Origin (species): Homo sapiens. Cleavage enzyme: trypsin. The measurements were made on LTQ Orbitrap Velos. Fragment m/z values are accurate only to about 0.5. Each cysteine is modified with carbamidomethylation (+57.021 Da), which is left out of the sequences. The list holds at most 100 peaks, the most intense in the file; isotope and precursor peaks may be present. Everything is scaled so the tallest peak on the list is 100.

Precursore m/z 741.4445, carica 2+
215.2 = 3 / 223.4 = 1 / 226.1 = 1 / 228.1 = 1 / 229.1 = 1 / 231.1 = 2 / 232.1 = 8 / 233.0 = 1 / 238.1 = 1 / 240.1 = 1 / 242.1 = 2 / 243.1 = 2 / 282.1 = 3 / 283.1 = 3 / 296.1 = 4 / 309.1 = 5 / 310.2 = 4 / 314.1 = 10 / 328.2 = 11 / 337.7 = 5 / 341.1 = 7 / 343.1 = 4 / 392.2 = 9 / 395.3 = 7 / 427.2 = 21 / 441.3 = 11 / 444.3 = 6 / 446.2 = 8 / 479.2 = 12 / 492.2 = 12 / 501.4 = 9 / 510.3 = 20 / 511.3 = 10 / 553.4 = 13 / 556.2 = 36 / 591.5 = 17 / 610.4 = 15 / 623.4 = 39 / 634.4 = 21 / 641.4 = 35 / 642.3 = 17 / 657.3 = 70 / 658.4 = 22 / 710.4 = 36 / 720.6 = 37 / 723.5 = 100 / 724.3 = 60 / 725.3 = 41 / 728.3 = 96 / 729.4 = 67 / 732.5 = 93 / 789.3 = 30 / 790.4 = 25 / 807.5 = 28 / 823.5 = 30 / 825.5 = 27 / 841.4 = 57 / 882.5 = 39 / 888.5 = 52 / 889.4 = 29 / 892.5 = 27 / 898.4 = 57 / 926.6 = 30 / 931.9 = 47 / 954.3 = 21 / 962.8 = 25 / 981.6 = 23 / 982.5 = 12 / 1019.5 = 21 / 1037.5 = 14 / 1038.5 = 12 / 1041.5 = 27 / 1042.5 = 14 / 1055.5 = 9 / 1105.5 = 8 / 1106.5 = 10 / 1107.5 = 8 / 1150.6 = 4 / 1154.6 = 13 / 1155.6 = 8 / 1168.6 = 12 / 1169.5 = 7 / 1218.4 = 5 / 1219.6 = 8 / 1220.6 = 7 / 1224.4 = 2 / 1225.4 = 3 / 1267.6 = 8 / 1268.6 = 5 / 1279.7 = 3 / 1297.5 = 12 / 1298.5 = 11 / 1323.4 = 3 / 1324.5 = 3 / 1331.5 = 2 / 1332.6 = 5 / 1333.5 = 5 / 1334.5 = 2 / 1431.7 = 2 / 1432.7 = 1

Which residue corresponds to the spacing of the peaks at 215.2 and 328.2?
The peaks are 113.0 apart, matching leucine or isoleucine (L/I) with residue mass 113.1.

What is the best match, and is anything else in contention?
TLLLSLLATEIER(+10.01)
Probability correct: 0.99
Competing matches: -

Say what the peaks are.
314.1 is y2 | 427.2 is y3 | 556.2 is y4 | 657.3 is y5 | 728.3 is y6 | 841.4 is y7 | 1041.5 is y9 | 1154.6 is y10 | 1267.6 is y11 | 634.4 is y11²⁺ | 215.2 is b2 | 328.2 is b3 | 441.3 is b4 | 641.4 is b6 | 825.5 is b8 | 926.6 is b9 | 1055.5 is b10 | 1168.6 is b11 | 296.1 is y2-H2O | 510.3 is b5-H2O | 623.4 is b6-H2O | 807.5 is b8-H2O | 1037.5 is b10-H2O | 1150.6 is b11-H2O | 1279.7 is b12-H2O | 732.5 is precursor-H2O²⁺ | 642.3 is b6 iso1 | 658.4 is y5 iso1 | 1042.5 is y9 iso1 | 1155.6 is y10 iso1 | 1169.5 is b11 iso1 | 1268.6 is y11 iso1

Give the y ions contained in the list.
y2, y3, y4, y5, y6, y7, y9, y10 and y11.

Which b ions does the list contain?
b2, b3, b4, b6, b8, b9, b10 and b11.

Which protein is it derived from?
Phosphatidylinositol 4-kinase alpha (PI4KA, P42356), residues 1490 to 1502.